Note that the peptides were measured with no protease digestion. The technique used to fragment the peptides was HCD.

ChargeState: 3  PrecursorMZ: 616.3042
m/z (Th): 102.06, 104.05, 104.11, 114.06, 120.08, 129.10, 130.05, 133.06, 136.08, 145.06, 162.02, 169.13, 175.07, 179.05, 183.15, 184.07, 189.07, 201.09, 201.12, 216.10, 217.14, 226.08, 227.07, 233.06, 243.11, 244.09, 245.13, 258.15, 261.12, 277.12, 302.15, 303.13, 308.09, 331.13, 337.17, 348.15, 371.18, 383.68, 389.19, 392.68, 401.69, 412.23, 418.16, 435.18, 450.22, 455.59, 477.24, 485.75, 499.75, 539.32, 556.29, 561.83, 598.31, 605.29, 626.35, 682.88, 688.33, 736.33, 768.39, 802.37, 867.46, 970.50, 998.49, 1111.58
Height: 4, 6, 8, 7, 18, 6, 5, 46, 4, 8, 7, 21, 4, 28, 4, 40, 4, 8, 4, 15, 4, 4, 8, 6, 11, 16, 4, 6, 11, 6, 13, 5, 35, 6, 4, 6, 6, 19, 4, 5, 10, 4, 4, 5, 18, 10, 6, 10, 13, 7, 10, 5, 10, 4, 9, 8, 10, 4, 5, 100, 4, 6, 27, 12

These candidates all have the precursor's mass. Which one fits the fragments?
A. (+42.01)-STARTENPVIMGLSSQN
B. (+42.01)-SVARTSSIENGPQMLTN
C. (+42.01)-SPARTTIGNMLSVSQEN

A, peptide (+42.01)-STARTENPVIMGLSSQN.

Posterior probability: 0.99
Peak labels:
* 802.37 = b7
* 133.06 = y1
* 998.49 = b9
* 450.22 = b8++
* 244.09 = y2-NH3
* 216.10 = int(SQ)
* 499.75 = b9++
* 302.15 = int(IMG)
* 1111.58 = b10
* 243.11 = y2-H2O
* 261.12 = y2
* 556.29 = b10++
* 401.69 = b7++
* 688.33 = b6
* 331.13 = y3-NH3
* 104.05 = Imm-M
* 258.15 = int(GLS)
* 970.50 = a9
* 348.15 = y3
* 130.05 = b1
* 435.18 = y4
* 303.13 = int(SSQ)
* 392.68 = b7-H2O++
* 189.07 = int(MG)
* 175.07 = int(SS)
* 418.16 = y4-NH3
* 217.14 = int(IM-CO)
* 201.12 = int(LS)
* 245.13 = int(IM)
* 605.29 = y6
* 389.19 = int(MGLS)
* 102.06 = a1
* 736.33 = y7